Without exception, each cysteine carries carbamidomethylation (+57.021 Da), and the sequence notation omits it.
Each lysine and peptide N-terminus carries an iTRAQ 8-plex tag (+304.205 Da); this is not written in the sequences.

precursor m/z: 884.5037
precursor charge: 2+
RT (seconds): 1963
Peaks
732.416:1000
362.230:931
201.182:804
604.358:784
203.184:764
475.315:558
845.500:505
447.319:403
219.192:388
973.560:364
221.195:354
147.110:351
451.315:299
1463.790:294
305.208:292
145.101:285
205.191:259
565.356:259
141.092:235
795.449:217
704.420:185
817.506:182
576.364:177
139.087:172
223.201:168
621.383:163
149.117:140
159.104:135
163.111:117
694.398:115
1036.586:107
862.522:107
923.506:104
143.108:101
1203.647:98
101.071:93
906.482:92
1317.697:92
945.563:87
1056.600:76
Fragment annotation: y1 +K 451.315; y2 +N 565.356; y3 +E 694.398; y4 +T 795.449; y5 +Q 923.506; y6 +L 1036.586; b1 +G 362.230; b2 +L 475.315; b3 +E 604.358; b4 +Q 732.416; b5 +L 845.500; b6 +Q 973.560; b8 +TE 1203.647; b9 +N 1317.697; y5-NH3 906.482; b7-H2O 1056.600; a2 447.319; a3 576.364; a4 704.420; a5 817.506; a6 945.563; imm Q 101.071
Possible peptides:
- GLEQLQTENK, 0.99
Mods: only the fixed ones
Molecular formula: C62[13C]14H130N20[15N]2O25
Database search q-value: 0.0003
Order not fixed by the main ion series: none

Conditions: The origin of the sample is Capra hircus. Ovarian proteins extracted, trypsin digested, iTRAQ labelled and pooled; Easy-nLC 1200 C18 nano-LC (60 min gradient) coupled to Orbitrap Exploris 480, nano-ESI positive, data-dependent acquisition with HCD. Sample conditions: strain: Anhui white goat; material: ovary; itraq mix: prepubertal and pubertal ovaries. Cleaved with trypsin.